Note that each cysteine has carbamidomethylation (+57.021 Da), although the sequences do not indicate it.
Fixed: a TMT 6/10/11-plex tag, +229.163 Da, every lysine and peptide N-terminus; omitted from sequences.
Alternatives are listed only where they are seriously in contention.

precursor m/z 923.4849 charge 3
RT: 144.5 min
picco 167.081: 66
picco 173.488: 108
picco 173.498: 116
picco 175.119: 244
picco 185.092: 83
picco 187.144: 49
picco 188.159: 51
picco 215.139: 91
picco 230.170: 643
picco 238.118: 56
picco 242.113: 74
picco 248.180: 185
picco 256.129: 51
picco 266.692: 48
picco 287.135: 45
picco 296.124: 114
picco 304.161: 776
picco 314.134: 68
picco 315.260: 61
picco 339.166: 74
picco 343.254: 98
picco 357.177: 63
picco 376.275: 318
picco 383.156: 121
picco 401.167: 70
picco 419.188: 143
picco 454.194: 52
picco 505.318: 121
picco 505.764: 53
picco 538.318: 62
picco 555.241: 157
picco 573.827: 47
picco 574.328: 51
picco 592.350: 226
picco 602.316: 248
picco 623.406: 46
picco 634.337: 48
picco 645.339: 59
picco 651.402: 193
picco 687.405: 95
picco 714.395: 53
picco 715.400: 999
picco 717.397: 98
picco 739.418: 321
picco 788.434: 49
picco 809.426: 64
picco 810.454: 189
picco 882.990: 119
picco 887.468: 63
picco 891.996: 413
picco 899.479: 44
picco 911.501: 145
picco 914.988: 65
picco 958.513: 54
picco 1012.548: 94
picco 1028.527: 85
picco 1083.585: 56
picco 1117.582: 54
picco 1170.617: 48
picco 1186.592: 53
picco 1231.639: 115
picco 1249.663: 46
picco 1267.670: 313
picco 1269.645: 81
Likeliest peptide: GPM(ox)ALPSESATLTPSATTAFSEK [0.99]
Elemental formula: C115[13C]8H200N26[15N]2O41S
Theoretical neutral mass: 2767.4356 Da
Explained intensity: 54%
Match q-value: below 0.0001
Annotated peaks: 376.28 y1, 505.32 y2, 592.35 y3, 739.42 y4, 810.45 y5, 911.50 y6, 1012.55 y7, 1083.59 y8, 1170.62 y9, 1267.67 y10, 634.34 y10++, 602.32 b4, 715.40 b5, 899.48 b7, 1028.53 b8, 1186.59 b10, 1249.66 y10-H2O, 538.32 b4-CH4SO, 651.40 b5-CH4SO, 687.41 a5, 238.12 int. PSA-H2O, 256.13 int. PSA, 296.12 int. PSE-H2O, 314.13 int. PSE, 357.18 int. TPSA, 401.17 int. PSES, 230.17 intact tag

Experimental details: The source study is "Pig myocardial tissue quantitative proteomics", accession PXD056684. The specimen is from Sus scrofa domesticus. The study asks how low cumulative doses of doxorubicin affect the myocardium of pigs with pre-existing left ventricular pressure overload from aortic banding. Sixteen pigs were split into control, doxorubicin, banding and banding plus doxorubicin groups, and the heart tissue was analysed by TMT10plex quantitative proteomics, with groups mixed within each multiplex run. Conditions of this sample: strain: Large White; material: myocardial tissue. The enzyme used for digestion was trypsin. Acquisition details: instrument Orbitrap Fusion, fragmentation HCD.